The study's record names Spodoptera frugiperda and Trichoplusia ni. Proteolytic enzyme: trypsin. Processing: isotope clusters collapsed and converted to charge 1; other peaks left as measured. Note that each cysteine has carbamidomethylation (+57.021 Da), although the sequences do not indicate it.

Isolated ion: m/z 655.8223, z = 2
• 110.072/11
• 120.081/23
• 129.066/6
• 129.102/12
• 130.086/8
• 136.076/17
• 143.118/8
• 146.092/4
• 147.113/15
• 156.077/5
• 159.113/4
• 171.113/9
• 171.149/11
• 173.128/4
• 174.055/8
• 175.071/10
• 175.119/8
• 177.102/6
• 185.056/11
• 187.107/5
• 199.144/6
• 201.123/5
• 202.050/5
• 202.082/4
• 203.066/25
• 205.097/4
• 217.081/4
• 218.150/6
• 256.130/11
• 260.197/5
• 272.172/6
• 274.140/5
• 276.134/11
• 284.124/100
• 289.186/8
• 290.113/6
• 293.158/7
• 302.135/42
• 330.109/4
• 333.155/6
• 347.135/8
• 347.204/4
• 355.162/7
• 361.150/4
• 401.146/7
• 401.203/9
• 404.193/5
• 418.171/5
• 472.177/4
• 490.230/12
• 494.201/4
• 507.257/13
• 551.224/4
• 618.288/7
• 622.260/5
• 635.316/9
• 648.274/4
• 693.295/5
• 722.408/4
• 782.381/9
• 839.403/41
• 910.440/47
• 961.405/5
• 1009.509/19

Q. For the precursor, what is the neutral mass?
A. That works out to 1309.630 Da: (m/z − 1.00728) × 2.

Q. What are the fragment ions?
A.
284.124: b(3)-H2O
910.440: y(8)
302.135: b(3)
839.403: y(7)
203.066: b(2)
120.081: immonium F
1009.509: y(9)
147.113: y(1)
507.257: y(4)
129.102: y(1)-H2O
490.230: y(4)-NH3
276.134: internal FQ
185.056: b(2)-H2O
171.149: internal VV-CO
175.071: a(2)
782.381: y(6)
635.316: y(5)
171.113: internal VA
401.203: b(4)
289.186: y(3)
130.086: y(1)-NH3
143.118: internal VA-CO
347.135: internal QW(+31.99)
618.288: y(5)-NH3
199.144: internal VV
218.150: y(2)
333.155: internal GFQ
290.113: internal W(+31.99)A
177.102: internal GF-CO
129.066: internal AG
187.107: internal SV
404.193: internal AGFQ
418.171: internal QW(+31.99)A
274.140: a(3)
201.123: y(2)-NH3
205.097: internal GF
494.201: internal FQW(+31.99)
159.113: internal SV-CO
551.224: internal GFQW(+31.99)
361.150: internal W(+31.99)AA

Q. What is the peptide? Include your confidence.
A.
* DSVVAGFQW(+31.99)AAK - 0.90

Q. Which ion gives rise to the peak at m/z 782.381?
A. You are looking at y(6) at m/z 782.381, which corresponds to the last 6 residues (FQWAAK), charge 1+.